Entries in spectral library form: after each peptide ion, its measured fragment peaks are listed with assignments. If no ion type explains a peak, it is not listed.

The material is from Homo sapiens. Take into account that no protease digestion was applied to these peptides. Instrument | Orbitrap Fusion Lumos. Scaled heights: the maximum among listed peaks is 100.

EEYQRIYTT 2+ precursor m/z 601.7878
```text
- 102.055  8.9 a1
- 120.066  21.9 y1
- 136.076  59.9 imm Y
- 203.104  20.3 y2-H2O
- 221.114  32.8 y2
- 231.099  24.0 a2
- 237.124  7.4 int YT-CO
- 241.083  15.5 b2-H2O
- 259.094  21.4 b2
- 265.119  14.4 int YT
- 653.365  25.1 y5
- 688.308  64.1 b5-H2O
- 706.319  23.9 b5
- 781.424  37.2 y6
- 791.408  18.1 a6
- 801.393  64.3 b6-H2O
- 819.403  43.4 b6
- 926.476  11.0 y7-H2O
- 944.487  100.0 y7
- 954.472  30.0 a7
- 964.456  71.4 b7-H2O
- 982.467  72.5 b7
- 1055.519  11.4 y8-H2O
- 1065.504  46.5 b8-H2O
- 1073.531  8.0 y8
- 1083.514  23.4 b8
```
Conf.: 99%

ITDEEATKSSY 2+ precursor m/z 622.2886
```text
- 102.055  10.9 imm E
- 136.076  7.1 imm Y
- 182.082  16.9 y1
- 187.144  29.0 a2
- 215.140  21.6 b2
- 217.082  6.1 int TD
- 245.078  5.4 int DE
- 269.114  7.3 y2
- 330.167  6.7 b3
- 374.121  5.3 int DEE
- 484.241  13.6 y4
- 585.290  12.6 y5
- 588.253  4.6 b5
- 656.327  24.7 y6
- 785.370  26.4 y7
- 896.404  7.1 y8-H2O
- 914.414  16.4 y8
- 1029.440  100.0 y9
- 1062.497  7.7 b10
- 1112.480  11.8 y10-H2O
- 1130.488  63.7 y10
```
Conf.: 99%

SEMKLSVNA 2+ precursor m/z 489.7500
```text
- 102.055  42.2 imm E
- 187.072  31.4 y2-NH3
- 189.087  100.0 a2
- 204.098  42.7 y2
- 217.083  76.5 b2
- 571.292  17.4 b5-H2O
- 589.303  28.2 b5
- 631.379  18.0 y6
- 658.325  26.6 b6-H2O
- 676.337  46.2 b6
- 745.394  40.9 y7-NH3
- 757.394  36.2 b7-H2O
- 762.421  81.4 y7
- 775.405  47.3 b7
```
Conf.: 99%